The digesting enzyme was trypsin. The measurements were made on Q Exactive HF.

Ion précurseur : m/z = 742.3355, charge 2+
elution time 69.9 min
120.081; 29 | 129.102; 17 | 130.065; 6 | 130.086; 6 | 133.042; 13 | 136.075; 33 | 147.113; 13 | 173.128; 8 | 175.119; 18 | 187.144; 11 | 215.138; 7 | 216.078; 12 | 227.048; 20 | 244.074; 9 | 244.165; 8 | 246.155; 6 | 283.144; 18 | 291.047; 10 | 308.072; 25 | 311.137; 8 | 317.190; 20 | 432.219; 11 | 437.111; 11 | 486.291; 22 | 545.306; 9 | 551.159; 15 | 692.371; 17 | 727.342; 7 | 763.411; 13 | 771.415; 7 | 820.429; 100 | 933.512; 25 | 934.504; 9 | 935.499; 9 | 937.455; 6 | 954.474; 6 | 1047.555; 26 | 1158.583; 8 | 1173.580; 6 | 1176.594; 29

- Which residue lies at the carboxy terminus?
  Residue: arginine (R).

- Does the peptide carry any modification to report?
  Yes. The peptide carries the following: carbamidomethylation on C1 and oxidation on M2.

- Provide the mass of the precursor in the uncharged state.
  M = (m/z − 1.00728) × 2 = 1482.656 Da.

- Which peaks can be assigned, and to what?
  175.119 -> y1 +R; 246.155 -> y2 +A; 317.190 -> y3 +A; 432.219 -> y4 +D; 545.306 -> y5 +L; 692.371 -> y6 +F; 763.411 -> y7 +A; 820.429 -> y8 +G; 933.512 -> y9 +I; 1047.555 -> y10 +N; 1176.594 -> y11 +E; 308.072 -> b2 +C[Carbamidomethyl]M[Oxidation]; 437.111 -> b3 +E; 551.159 -> b4 +N; 1158.583 -> y11-H2O; 244.074 -> b2-CH4SO; 133.042 -> a1; 120.081 -> imm(F)

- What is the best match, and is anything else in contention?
  C[Carbamidomethyl]M[Oxidation]ENIGAFLDAAR [0.99]

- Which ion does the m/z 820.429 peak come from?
  At m/z 820.429 the ion is y8, which denotes the last 8 residues (GAFLDAAR), charge 1+.

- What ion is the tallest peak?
  m/z 820.429 corresponds to y8, i.e. the last 8 residues (GAFLDAAR), charge 1+.